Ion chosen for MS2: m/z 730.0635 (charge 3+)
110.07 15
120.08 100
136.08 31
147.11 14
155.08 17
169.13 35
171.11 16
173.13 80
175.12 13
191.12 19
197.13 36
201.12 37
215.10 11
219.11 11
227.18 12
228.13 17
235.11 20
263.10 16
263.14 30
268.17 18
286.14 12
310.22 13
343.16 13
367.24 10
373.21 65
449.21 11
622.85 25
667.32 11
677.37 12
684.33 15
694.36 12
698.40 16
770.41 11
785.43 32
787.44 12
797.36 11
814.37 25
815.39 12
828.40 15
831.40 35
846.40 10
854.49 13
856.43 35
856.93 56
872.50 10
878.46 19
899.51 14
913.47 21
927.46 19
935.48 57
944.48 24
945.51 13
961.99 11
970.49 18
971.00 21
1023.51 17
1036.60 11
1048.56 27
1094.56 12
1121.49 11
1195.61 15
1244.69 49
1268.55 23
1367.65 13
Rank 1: VALNDGNFIPVLGFGTTVPEK, strong, 90%
Bond coverage: 9 of 20 | Organism: Rattus norvegicus | Observed mass: 2187.169 Da | Order taken from the database: V1-A2, L3-N7, P10-V11, F14-V18, P19-E20
Assignments: immonium F (120.08) | y3 (373.21) | y9 (935.48) | y12 (1244.69) | b8 (831.40) | y10 (1048.56) | y12++ (622.85) | b8-NH3 (814.37) | b9 (944.48) | b9-NH3 (927.46) | y8 (878.46) | b10-H2O (1023.51) | b2 (171.11) | b7 (684.33) | y1 (147.11)

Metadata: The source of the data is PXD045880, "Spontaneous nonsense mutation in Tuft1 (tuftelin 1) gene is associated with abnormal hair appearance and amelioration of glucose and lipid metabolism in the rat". The sample was prepared from Rattus norvegicus. Liver powder solubilised in 1% SDS, reduced with TCEP, alkylated with MMTS, SP4 cleanup, Lys-C/trypsin digestion, C18 desalting; 50 cm C18 nanoLC, 120 min gradient, Orbitrap Exploris 480 DDA with FAIMS (-40/-60 V). Recorded for this sample: strain: BXH6 recombinant inbred; material: liver; genotype: wild type. Proteolysis was carried out with trypsin. Run on Orbitrap Exploris 480, fragmented with HCD.